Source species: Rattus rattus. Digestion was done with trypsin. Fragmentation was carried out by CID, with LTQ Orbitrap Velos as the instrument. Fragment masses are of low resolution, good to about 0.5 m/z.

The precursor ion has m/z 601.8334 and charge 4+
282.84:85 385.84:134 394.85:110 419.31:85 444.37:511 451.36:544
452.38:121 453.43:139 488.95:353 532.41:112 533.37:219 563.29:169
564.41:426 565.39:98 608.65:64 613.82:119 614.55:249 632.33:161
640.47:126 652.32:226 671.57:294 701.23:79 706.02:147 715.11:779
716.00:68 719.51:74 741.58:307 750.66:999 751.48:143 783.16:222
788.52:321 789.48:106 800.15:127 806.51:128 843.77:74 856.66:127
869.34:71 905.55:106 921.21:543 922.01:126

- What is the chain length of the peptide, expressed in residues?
  It contains 16 residues.

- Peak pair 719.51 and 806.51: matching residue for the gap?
  It works out to 87.00, which fits serine (S) (residue mass 87.03).

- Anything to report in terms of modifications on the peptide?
  Yes: an iTRAQ 8-plex tag on the N-terminus and an iTRAQ 8-plex tag on K16.

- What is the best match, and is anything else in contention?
  (itraq8)-LDVSSVASDTERFELK(itraq8)
ID confidence: 99%

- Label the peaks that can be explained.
  282.84 y2(2+); 451.36 y1; 452.38 y1 iso1; 453.43 b6(2+); 488.95 b7(2+); 532.41 b8(2+); 533.37 b2; 564.41 y2; 565.39 y2 iso1; 632.33 b3; 640.47 b10(2+); 671.57 y8(2+); 706.02 y9-H2O(2+); 715.11 y9(2+); 719.51 b4; 741.58 y10-H2O(2+); 750.66 y10(2+); 783.16 b12(2+); 788.52 b5-H2O; 789.48 b5-H2O iso1; 800.15 y11(2+); 806.51 b5; 843.77 y12(2+); 856.66 b13(2+); 905.55 b6; 921.21 b14(2+)

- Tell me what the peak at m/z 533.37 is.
  The ion at m/z 533.37 is b2, corresponding to the first 2 residues (LD), charge 1+.

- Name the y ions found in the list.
  y1, y2, y8, y9, y10, y11 and y12.

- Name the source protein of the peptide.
  Lipopolysaccharide-responsive and beige-like anchor protein (Lrba, A0A0G2JYR4, Rattus norvegicus), residues 1265 to 1280.

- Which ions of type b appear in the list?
  b2, b3, b4, b5, b6, b7, b8, b10, b12, b13 and b14.